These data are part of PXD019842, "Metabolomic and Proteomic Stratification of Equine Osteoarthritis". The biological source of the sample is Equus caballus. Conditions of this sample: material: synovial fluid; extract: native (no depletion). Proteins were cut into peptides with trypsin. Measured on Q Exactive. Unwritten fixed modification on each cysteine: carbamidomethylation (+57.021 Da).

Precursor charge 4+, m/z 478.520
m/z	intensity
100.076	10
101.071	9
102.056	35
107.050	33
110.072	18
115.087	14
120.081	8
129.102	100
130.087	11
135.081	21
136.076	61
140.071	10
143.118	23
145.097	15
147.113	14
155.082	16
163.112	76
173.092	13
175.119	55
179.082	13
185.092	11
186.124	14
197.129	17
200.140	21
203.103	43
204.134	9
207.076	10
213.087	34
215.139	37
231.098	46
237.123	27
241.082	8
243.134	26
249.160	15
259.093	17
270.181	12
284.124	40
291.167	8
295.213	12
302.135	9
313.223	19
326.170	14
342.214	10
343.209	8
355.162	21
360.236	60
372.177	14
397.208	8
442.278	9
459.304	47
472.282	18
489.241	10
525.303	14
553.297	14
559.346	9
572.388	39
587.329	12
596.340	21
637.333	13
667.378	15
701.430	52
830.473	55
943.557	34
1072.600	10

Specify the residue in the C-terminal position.
Arginine (R)

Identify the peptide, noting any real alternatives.
AKLPDAAATELEELVGKR (99%)

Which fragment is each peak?
imm(E)	102.056
y1	175.119
b4-NH3 2+	197.129
b2	200.140
internal-LVG	270.181
internal-PDA	284.124
b3-H2O	295.213
internal-ATE	302.135
b3	313.223
internal-LPD	326.170
y6-H2O 2+	342.214
y3-NH3	343.209
internal-PDAA	355.162
y3	360.236
internal-ELE	372.177
internal-LPDA	397.208
y4-NH3	442.278
y4	459.304
y8 2+	472.282
b5	525.303
y5	572.388
y10 2+	587.329
b6	596.340
b7	667.378
y6	701.430
y7	830.473
y8	943.557
y9	1072.600